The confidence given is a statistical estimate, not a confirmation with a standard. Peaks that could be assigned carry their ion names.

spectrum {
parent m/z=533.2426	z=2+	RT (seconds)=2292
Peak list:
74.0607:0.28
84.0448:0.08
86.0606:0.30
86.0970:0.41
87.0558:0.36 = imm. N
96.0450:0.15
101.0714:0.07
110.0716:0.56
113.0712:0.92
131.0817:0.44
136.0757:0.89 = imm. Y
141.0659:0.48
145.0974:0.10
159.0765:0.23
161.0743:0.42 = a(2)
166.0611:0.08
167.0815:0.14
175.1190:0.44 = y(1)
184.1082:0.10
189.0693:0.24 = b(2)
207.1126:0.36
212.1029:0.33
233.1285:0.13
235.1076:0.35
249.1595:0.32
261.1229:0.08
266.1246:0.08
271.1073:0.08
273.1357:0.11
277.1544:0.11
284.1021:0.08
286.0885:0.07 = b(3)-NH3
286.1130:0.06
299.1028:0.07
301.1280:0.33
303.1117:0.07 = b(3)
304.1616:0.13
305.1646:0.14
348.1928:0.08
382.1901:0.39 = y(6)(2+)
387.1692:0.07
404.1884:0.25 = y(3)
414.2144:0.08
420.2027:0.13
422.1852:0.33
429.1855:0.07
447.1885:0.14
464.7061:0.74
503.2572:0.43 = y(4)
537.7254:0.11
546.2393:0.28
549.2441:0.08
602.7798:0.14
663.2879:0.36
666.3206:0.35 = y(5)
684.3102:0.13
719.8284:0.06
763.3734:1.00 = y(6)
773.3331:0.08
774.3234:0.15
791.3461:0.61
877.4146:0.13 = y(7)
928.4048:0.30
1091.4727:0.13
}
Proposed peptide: GMNPYVNDR, 0.99
Mods: none; Calculated monoisotopic mass: 1064.4709 Da; Explained intensity: 31%; Backbone bonds with an ion: 6 of 8; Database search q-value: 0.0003; Species: Segatella baroniae; Measured neutral mass: 1064.471 Da; Stretches of unproven order: G1-M2, N7-D8
Likely also present: GTAYIYHQNENMR, charge 3, m/z 532.91; its peaks: b(2) 159.0765, y(3) 420.2027, y(4) 549.2441, y(5) 663.2879, y(6) 791.3461, y(7) 928.4048, y(8) 1091.4727

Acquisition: organism=Segatella baroniae B14. Experimental condition: strain: B14; material: cells; medium: M2-B. The sample was digested using trypsin. Instrument and fragmentation method: Q Exactive HF, HCD.